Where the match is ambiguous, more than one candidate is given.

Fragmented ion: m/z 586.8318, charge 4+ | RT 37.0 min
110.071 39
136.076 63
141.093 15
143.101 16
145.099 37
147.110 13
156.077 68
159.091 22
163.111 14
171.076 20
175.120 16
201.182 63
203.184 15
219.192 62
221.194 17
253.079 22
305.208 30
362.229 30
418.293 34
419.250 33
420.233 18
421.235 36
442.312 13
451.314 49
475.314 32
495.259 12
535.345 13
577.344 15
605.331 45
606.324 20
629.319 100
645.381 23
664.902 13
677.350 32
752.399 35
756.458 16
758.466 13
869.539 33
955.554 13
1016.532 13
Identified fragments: 451.314: y(1)+ +K(+304.21), 442.312: y(2)++ +K(+304.21), 535.345: y(4)++ +AD, 664.902: y(7)++ +SAT, 419.250: b(1)+ +(+304.21)-N, 605.331: b(2)+ +W, 752.399: b(3)+ +F, 577.344: a(2)+, 136.076: imm(Y), 159.091: imm(W)
Sequence: (+304.21)-NWFYTSATADK(+304.21)K(+304.21) (confidence 99%)
Molecular formula: C87[13C]21H166N25[15N]3O29
Calculated monoisotopic mass: 2343.2991 Da
Precursor error: -0.4 ppm
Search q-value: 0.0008
Organism: Penaeus vannamei
Precursor neutral mass: 2343.298 Da
Order taken from the database: Y4-T5, S6-T8, A9-D10

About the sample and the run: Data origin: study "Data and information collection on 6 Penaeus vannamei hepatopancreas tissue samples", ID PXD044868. organism=Penaeus vannamei. Experimental condition: material: hepatopancreas; treatment: white spot syndrome virus infection; time: 12 h post infection. The protein sample was treated with trypsin for digestion. The measurements were made on Q Exactive HF.